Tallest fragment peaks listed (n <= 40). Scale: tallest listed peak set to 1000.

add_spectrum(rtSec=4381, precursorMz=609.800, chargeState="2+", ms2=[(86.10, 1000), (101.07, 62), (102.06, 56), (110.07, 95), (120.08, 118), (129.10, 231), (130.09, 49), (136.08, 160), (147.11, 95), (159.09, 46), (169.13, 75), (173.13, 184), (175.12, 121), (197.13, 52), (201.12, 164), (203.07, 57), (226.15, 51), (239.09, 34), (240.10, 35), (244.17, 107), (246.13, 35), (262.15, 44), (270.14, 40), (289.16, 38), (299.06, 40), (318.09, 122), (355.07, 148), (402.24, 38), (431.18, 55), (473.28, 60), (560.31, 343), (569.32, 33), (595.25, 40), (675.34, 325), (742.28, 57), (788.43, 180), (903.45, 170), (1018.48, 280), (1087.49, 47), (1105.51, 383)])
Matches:
1. ISDDLDSALNR, probability 99%
Molecular formula: C49H83N15O21
Theoretical neutral mass: 1217.5888 Da
Share of listed intensity explained: 68%
Bond coverage: 10 of 10
Measured neutral mass: 1217.585 Da
Stretches of unproven order: none
Identified fragments: 86.10 Imm-L/I, 1105.51 y10, 560.31 y5, 675.34 y6, 1018.48 y9, 173.13 a2, 788.43 y7, 903.45 y8, 201.12 b2, 318.09 int SDD, 175.12 y1, 473.28 y4, 203.07 int SD, 431.18 b4, 1087.49 y10-18, 289.16 y2, 402.24 y3

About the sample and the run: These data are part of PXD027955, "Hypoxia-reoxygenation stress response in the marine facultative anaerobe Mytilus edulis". The sample was prepared from Mytilus edulis. Sample details: material: digestive gland mitochondria; extract: phosphoprotein enrichment; treatment: hypoxia-reoxygenation (10 min anoxia, 15 min reoxygenation). The digestion used trypsin. Measured on Q Exactive.